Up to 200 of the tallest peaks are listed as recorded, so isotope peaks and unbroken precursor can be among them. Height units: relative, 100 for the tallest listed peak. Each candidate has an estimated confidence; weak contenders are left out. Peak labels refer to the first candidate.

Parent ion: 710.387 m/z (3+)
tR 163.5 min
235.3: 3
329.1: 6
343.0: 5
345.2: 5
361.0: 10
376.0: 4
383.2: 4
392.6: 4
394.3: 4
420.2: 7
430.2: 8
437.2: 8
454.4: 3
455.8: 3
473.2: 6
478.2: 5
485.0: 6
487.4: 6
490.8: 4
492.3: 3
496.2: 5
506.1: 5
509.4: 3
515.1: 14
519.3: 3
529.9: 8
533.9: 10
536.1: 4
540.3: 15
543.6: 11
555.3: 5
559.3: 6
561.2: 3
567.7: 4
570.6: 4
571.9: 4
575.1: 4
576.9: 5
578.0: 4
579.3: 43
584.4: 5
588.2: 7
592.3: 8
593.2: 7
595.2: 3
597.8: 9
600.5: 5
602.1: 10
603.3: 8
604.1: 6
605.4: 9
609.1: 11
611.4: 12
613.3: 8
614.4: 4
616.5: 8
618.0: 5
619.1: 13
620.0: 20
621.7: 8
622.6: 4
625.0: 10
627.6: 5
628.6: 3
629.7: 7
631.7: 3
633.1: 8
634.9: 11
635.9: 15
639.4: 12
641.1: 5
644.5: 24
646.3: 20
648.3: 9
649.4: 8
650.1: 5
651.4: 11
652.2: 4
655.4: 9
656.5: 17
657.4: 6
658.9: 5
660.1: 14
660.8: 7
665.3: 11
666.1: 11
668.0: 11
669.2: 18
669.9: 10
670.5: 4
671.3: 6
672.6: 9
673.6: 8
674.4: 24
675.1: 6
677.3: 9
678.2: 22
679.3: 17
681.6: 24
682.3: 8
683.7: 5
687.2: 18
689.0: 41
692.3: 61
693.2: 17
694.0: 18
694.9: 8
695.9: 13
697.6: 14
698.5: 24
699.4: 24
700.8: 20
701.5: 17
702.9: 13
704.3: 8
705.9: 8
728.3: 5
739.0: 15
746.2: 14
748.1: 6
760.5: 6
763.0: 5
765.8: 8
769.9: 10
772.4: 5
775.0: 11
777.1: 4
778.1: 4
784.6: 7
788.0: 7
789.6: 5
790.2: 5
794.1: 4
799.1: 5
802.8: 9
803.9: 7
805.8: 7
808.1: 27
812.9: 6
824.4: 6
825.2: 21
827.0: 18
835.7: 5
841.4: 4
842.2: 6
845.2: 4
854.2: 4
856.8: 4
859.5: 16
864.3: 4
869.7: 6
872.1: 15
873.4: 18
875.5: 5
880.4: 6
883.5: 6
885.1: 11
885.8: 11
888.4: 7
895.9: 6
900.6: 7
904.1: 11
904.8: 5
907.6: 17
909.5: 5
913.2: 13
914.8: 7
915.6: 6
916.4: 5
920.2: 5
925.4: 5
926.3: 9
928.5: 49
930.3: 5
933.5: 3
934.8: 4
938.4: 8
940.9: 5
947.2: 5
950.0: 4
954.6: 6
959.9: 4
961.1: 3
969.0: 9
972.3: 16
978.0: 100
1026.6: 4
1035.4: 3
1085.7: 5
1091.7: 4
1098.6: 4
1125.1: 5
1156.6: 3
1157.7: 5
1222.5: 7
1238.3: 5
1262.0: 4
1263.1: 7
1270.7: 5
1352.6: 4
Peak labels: 515.1 -> y4; 644.5 -> y5; 772.4 -> y6; 859.5 -> y7; 1085.7 -> y9; 646.3 -> b6; 873.4 -> b9; 579.3 -> b12++; 1270.7 -> b13; 635.9 -> b13++; 808.1 -> b16++; 872.1 -> b17++; 928.5 -> b18++; 978.0 -> b19++
Candidate peptides:
1. (+229.16)-GSGGSAGGLGNLISQEQLVR: 90%
Modified residues: a TMT 6/10/11-plex tag on the N-terminus; Elemental formula: C86[13C]4H154N27[15N]O31; Monoisotopic mass: 2128.1439 Da; Explained intensity: 19%; Backbone bonds with an ion: 11 of 19; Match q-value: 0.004; Measured neutral mass: 2128.139 Da

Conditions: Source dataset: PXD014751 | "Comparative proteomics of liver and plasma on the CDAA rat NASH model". Sampled organism(s): Rattus norvegicus. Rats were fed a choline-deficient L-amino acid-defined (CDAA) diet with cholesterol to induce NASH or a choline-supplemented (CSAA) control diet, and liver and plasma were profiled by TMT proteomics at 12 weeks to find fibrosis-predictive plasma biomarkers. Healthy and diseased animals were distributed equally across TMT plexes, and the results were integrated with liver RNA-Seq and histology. Conditions of this sample: strain: Han Wistar (RjHan:WI); time: 12 weeks on diet; diet: CDAA and CSAA animals mixed in one TMT plex. The digesting enzyme was trypsin. Data were collected with CID fragmentation on Orbitrap Fusion Lumos. Fragment tolerance: 0.5 m/z.